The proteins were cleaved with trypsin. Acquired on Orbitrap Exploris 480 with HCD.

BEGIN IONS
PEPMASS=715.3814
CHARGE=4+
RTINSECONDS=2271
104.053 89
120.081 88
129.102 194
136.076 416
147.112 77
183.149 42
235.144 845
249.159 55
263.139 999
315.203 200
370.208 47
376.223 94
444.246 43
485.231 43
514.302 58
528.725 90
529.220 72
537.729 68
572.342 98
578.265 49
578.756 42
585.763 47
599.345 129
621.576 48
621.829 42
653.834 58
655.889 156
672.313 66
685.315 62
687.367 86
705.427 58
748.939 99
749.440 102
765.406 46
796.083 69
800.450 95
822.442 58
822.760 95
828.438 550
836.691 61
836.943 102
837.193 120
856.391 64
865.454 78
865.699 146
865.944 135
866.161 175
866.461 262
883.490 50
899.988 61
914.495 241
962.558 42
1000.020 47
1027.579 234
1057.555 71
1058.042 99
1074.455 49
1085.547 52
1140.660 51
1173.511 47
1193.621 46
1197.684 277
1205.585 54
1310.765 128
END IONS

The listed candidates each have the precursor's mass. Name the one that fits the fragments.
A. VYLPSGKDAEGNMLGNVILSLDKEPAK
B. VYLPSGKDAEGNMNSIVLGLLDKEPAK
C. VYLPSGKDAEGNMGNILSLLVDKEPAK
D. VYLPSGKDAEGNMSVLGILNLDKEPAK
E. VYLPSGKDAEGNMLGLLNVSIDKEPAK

D; VYLPSGKDAEGNMSVLGILNLDKEPAK.

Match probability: 99%
Ions assigned: immonium M = 104.053; y1-H2O+ = 129.102; immonium Y = 136.076; y1+ = 147.112; a2+ = 235.144; b2+ = 263.139; y3+ = 315.203; internal PSGK = 370.208; b3+ = 376.223; y4+ = 444.246; y5+ = 572.342; y11++ = 599.345; y24++++ = 621.576; y24++++ 13C = 621.829; y12++ = 655.889; y6+ = 687.367; y13++ = 705.427; y14++ = 748.939; y14++ 13C = 749.440; y23+++ = 796.083; y7+ = 800.450; y24+++ = 828.438; y17++ = 899.988; y8+ = 914.495; y19++ = 1000.020; y9+ = 1027.579; y20++ = 1057.555; y10+ = 1140.660; y23++ = 1193.621; y11+ = 1197.684; y12+ = 1310.765